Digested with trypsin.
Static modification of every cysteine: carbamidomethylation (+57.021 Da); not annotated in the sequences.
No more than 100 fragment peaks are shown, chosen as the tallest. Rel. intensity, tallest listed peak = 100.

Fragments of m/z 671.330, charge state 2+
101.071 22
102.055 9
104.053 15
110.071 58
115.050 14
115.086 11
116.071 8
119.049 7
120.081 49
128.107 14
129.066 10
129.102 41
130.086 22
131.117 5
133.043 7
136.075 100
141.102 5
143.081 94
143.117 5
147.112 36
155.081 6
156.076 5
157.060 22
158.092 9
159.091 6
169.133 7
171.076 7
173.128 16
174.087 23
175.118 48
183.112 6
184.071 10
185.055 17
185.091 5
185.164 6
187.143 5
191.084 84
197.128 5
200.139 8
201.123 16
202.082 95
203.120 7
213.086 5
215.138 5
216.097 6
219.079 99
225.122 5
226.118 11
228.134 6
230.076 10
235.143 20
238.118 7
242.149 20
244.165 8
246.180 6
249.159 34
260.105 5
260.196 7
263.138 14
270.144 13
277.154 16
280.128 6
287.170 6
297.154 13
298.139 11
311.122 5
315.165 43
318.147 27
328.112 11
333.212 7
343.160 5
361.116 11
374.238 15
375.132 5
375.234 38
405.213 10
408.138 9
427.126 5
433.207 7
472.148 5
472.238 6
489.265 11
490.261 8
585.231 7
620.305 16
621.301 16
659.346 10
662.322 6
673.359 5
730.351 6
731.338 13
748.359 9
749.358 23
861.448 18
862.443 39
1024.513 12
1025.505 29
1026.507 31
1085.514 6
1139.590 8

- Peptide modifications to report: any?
  No reportable modification.

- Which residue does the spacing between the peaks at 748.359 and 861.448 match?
  Gap of 113.089 observed, consistent with residue mass 113.084 for leucine or isoleucine (L/I).

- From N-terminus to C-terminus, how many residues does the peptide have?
  Its length is 11 residues.

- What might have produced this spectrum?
  SMVYLQMDNLK 99%

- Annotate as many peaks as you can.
  Y immonium (136.075); b2 (219.079); a2 (191.084); y1-18 (129.102); y1 (147.112); b3 (318.147); y1-17 (130.086); Q immonium (101.071); y7 (861.448); y5 (620.305); M immonium (104.053); y3 (374.238); y6-17 (731.338); y8 (1024.513); internal MDN (361.116); y4 (489.265); internal YLQ (405.213); y6 (748.359); y2 (260.196); precursor-18^2 (662.322); y4-17 (472.238); y6-18 (730.351); internal DNL (343.160); internal QMD (375.132)

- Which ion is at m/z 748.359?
  The ion observed at m/z 748.359 is y6. It represents the last 6 residues (QMDNLK), charge 1+.

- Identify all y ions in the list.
  y1, y2, y3, y4, y5, y6, y7 and y8.